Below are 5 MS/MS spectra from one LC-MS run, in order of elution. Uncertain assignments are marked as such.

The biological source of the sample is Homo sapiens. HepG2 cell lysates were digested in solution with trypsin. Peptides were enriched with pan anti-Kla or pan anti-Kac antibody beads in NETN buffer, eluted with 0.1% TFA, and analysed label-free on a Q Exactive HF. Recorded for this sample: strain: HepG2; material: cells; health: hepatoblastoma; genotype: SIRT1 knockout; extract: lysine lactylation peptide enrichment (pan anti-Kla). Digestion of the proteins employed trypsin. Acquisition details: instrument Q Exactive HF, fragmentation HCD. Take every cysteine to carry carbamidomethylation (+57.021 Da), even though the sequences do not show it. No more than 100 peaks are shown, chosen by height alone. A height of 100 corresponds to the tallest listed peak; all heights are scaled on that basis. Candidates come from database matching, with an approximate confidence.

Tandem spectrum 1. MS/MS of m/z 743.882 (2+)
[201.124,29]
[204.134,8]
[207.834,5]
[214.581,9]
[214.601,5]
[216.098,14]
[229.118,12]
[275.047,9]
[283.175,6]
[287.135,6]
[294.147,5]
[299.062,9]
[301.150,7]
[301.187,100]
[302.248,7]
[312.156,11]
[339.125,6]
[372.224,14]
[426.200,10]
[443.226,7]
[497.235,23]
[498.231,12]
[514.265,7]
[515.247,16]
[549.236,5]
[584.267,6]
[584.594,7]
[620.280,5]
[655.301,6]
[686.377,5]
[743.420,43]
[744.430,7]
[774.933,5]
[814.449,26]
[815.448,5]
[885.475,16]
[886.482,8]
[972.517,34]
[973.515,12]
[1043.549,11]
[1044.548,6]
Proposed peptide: EVTNASAAGNK[Lactyl]APGK
Est. probability: 90%
Alternatives: none
Assignments: 201.124 (a_2); 204.134 (y_2); 216.098 (int(TN)); 229.118 (b_2); 283.175 (y_3-H2O); 287.135 (int(TNA)); 301.150 (int(ASAA)); 301.187 (y_3); 312.156 (b_3-H2O); 372.224 (y_4); 426.200 (b_4-H2O); 443.226 (int(AGNK[Lactyl])); 497.235 (b_5-H2O); 515.247 (b_5); 584.267 (b_6-H2O); 655.301 (b_7-H2O); 686.377 (y_6); 814.449 (y_8); 815.448 (y_8 isotope); 885.475 (y_9); 886.482 (y_9 isotope); 972.517 (y_10); 973.515 (y_10 isotope); 1043.549 (y_11); 1044.548 (y_11 isotope)

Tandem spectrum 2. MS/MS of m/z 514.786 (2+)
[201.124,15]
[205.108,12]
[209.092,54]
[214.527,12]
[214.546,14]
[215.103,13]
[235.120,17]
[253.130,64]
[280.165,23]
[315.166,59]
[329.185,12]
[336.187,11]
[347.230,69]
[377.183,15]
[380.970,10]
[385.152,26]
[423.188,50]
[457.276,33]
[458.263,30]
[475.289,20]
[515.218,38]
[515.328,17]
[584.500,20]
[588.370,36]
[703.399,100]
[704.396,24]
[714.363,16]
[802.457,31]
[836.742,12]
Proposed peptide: EPVDLQK[Lactyl]K
Est. probability: 70%
Alternatives: EPVDLQKK[Lactyl] (20%)
These differ only in where the modification sits.
Assignments (first sequence): 209.092 (b_2-H2O); 215.103 (int(VD)); 329.185 (int(QK[Lactyl])); 347.230 (y_2); 423.188 (b_4-H2O); 457.276 (y_3-H2O); 458.263 (y_3-NH3); 475.289 (y_3); 588.370 (y_4); 703.399 (y_5); 704.396 (y_5 isotope); 802.457 (y_6)

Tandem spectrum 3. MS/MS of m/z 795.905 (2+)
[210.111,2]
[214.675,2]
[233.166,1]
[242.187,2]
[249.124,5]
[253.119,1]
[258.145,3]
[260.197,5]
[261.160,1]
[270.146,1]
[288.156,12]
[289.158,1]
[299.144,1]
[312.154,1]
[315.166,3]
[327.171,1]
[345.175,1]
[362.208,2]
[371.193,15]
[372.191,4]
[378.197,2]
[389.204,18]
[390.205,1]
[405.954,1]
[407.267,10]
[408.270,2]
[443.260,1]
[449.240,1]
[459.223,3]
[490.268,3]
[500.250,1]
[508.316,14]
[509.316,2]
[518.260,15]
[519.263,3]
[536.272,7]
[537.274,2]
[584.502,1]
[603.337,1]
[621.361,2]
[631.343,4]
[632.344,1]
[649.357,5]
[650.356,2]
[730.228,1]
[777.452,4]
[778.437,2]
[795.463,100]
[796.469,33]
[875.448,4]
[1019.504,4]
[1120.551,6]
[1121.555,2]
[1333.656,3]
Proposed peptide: GK[Lactyl]GGVTGSPEASISGSK
Est. probability: 75%
Alternatives: something else (25%)
Assignments: 258.145 (b_2); 270.146 (int(SIS-H2O)); 288.156 (int(SIS)); 289.158 (int(SIS) isotope); 315.166 (b_3); 345.175 (int(VTGS)); 372.191 (b_4); 378.197 (y_4); 631.343 (y_7-H2O); 632.344 (y_7-H2O isotope); 649.357 (y_7); 650.356 (y_7 isotope); 875.448 (y_9); 1019.504 (y_11); 1120.551 (y_12); 1121.555 (y_12 isotope); 1333.656 (y_15)

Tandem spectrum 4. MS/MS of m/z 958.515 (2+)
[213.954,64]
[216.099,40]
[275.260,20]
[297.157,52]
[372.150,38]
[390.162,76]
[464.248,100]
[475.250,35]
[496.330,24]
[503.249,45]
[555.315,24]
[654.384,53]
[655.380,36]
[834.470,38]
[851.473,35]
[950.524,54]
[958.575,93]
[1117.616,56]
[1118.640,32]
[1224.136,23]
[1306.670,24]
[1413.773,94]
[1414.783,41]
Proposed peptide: SSSQIPAQPSVAK[Lactyl]VPYGK
Est. probability: 40%
Alternatives: something else (60%)
Assignments: 216.099 (int(SQ)); 297.157 (int(PAQ)); 372.150 (b_4-H2O); 390.162 (b_4); 464.248 (y_4); 475.250 (a_5); 503.249 (b_5); 555.315 (int(PSVAK[Lactyl])); 654.384 (int(PSVAK[Lactyl]V)); 834.470 (y_7); 1117.616 (y_10); 1413.773 (y_13); 1414.783 (y_13 isotope)

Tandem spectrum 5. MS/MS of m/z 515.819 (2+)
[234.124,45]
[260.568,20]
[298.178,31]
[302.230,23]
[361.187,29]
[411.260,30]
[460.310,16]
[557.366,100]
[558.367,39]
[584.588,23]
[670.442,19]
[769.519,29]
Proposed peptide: NFVIPK[Lactyl]IK
Est. probability: 65%
Alternatives: NFVIPKIK[Lactyl] (10%); something else (25%)
These differ only in where the modification sits.
Assignments (first sequence): 234.124 (a_2); 298.178 (int(PK[Lactyl])); 361.187 (b_3); 411.260 (int(IPK[Lactyl])); 460.310 (y_3); 557.366 (y_4); 558.367 (y_4 isotope); 670.442 (y_5); 769.519 (y_6)